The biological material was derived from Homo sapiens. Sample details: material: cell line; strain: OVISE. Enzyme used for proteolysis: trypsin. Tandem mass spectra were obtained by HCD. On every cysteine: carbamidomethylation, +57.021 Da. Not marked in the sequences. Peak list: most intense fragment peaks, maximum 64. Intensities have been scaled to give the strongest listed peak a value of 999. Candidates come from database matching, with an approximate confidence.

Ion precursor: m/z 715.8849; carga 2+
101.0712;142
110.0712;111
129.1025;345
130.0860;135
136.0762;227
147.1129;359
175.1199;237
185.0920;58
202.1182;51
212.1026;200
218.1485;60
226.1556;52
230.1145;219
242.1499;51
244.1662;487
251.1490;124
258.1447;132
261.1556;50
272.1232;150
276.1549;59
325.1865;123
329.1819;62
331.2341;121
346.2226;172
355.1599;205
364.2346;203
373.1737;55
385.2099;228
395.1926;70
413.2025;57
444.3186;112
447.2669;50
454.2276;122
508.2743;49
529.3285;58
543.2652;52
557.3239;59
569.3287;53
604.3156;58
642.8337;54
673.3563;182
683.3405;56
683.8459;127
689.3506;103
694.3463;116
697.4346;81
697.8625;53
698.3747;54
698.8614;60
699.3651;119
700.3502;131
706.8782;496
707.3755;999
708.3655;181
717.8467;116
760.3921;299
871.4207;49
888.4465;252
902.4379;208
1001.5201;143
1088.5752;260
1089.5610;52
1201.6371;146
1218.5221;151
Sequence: QTLSLQAQREEK - 99%
Mods: none
Chemical formula: C59H103N19O22
Calculated monoisotopic mass: 1429.7525 Da
Bond coverage: 8 of 11
From protein: WASH complex subunit 2C (WASHC2C, Q9Y4E1)
Protein's organism: Homo sapiens
Stretches of unproven order: Q1-T2, Q8-E10
Ion assignments: a1 (101.0712), y1-H2O (129.1025), y1-NH3 (130.0860), y1 (147.1129), a2 (202.1182), b2-H2O (212.1026), b2 (230.1145), int. LQ (242.1499), y2-H2O (258.1447), y2 (276.1549), b3-H2O (325.1865), int. SLQ (329.1819), b4-NH3 (413.2025), b11^2 (642.8337), y5 (689.3506), parent-H2O^2 (706.8782), parent-NH3^2 (707.3755), y6 (760.3921), y7-NH3 (871.4207), y7 (888.4465), y8 (1001.5201), y9 (1088.5752), y10 (1201.6371)